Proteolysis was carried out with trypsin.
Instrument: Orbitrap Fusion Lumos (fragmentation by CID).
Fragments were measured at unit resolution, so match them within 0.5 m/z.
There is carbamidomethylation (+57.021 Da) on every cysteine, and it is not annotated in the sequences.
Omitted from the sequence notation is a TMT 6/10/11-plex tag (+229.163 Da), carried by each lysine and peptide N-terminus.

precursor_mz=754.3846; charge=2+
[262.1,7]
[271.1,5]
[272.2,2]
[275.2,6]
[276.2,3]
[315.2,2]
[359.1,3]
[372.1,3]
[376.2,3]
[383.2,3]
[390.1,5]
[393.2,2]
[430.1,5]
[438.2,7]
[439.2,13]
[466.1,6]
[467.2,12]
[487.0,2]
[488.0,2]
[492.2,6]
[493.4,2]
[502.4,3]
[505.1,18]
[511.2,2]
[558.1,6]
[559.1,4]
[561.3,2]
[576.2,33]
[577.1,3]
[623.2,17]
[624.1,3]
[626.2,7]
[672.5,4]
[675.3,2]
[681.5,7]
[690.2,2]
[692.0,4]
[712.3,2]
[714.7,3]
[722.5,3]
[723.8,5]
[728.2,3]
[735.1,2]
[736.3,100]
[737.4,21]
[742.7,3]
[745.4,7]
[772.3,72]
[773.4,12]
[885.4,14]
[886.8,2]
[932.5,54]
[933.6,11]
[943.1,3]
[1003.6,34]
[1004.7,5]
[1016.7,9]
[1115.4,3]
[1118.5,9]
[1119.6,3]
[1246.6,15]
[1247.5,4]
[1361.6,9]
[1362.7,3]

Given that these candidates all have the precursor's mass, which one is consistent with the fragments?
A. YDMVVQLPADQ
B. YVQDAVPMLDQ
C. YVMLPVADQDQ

Candidate C, YVMLPVADQDQ.

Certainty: secure
Assignments: 262.1 y2, 390.1 y3, 505.1 y4, 576.2 y5, 675.3 y6, 772.3 y7, 885.4 y8, 1115.4 y10, 393.2 b1, 492.2 b2, 623.2 b3, 736.3 b4, 932.5 b6, 1003.6 b7, 1118.5 b8, 1246.6 b9, 1361.6 b10, 372.1 y3-H2O, 558.1 y5-H2O, 745.4 prec-H2O 2+, 493.4 b2 iso1, 577.1 y5 iso1, 624.1 b3 iso1, 737.4 b4 iso1, 773.4 y7 iso1, 933.6 b6 iso1, 1004.7 b7 iso1, 1119.6 b8 iso1, 1247.5 b9 iso1, 1362.7 b10 iso1